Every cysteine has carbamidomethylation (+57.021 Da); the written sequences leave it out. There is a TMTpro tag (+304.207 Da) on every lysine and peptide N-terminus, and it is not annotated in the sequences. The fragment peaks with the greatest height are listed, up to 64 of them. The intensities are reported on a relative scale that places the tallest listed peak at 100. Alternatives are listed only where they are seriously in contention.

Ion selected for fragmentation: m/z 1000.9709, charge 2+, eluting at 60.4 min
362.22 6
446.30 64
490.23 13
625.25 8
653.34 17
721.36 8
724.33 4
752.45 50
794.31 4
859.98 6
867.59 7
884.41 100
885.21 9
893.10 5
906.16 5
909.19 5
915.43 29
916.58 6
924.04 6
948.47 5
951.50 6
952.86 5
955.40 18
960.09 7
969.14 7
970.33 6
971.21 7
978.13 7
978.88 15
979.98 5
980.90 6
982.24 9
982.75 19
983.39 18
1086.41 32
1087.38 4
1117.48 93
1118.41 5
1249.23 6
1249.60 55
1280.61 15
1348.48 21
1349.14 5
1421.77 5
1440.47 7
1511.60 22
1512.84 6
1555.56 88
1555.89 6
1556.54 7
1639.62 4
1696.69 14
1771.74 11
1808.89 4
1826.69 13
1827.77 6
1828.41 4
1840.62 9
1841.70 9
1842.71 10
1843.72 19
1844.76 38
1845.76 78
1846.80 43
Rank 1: GQYVYSDYCDGTIR (secure, 99%)
Monoisotopic mass: 1999.9270 Da
Mass error: +0.1 ppm
Matched intensity: 62%
Cleavages seen: 10 of 13
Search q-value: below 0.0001
Protein match: Glucose/Sorbosone dehydrogenase domain-containing protein (KY5_7990c, A0A291QN65)
Precursor neutral mass: 1999.927 Da
Order taken from the database: S6-D7, G11-I13
Fragment assignments: y4 = 446.30, y6 = 721.36, y7 = 884.41, y9 = 1086.41, y10 = 1249.60, y11 = 1348.48, y12 = 1511.60, y13 = 1639.62, b1 = 362.22, b2 = 490.23, b3 = 653.34, b4 = 752.45, b5 = 915.43, b7 = 1117.48, b8 = 1280.61, b9 = 1440.47, b10 = 1555.56, b13 = 1826.69, b12-NH3 = 1696.69, b13-H2O = 1808.89, a4 = 724.33, a3 or y10²⁺ = 625.25, y7 M+1 = 885.21, b5 M+1 = 916.58, y9 M+1 = 1087.38, b7 M+1 = 1118.41, b13 M+1 = 1827.77

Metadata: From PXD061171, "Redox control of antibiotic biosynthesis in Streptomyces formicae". The material is from Streptomyces formicae. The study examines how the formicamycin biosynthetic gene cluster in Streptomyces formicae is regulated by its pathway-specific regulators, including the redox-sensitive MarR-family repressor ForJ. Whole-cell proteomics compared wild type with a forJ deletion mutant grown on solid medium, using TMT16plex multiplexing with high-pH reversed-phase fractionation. Recorded for this sample: material: whole-cell biomass; medium: SFM agar; time: 5 days growth. Enzymatic digestion was performed using trypsin. Acquired on Orbitrap Eclipse with CID. Fragments were measured at unit resolution, so match them within 0.5 m/z.